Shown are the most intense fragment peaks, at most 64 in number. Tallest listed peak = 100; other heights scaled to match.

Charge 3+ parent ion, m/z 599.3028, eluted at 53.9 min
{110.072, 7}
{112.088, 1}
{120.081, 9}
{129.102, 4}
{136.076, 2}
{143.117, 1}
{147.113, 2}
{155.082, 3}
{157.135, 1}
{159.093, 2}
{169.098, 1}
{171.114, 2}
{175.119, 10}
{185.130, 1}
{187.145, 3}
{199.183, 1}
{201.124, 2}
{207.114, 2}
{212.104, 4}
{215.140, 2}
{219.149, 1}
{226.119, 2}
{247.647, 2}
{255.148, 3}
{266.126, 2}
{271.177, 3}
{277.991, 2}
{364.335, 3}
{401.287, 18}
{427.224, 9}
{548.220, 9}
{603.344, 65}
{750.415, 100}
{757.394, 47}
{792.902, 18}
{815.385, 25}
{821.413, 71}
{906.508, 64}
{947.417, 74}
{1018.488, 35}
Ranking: {"GPGAGADVTAAGVFSDLLR and a sodium ion in place of a proton (+21.982 Da), position not fixed by the fragments": "90%"}
From protein: ACT domain-containing protein (PPAR00522_LOCUS12570, A0A7S0V0Y4) | Observed mass: 1794.887 Da
Assigned peaks: 112.088 = imm R-NH3, 120.081 = imm F, 155.082 = b2, 175.119 = y1, 201.124 = internal VT, 212.104 = b3, 226.119 = internal PGA, 271.177 = y2-NH3, 401.287 = y3, 603.344 = y5, 750.415 = y6, 757.394 = y15++, 792.902 = y16++, 821.413 = y17++, 906.508 = y8, 947.417 = b12

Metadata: The analysed material came from Polytomella sp. SAG 198.80. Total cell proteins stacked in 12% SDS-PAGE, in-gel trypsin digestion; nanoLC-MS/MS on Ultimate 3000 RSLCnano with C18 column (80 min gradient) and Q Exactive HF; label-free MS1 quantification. Recorded for this sample: strain: SAG 198.80; material: cells; medium: HBP medium with butyrate (1 gC/L); time: exponential growth phase. Proteolysis was carried out with trypsin. Measured on Q Exactive HF.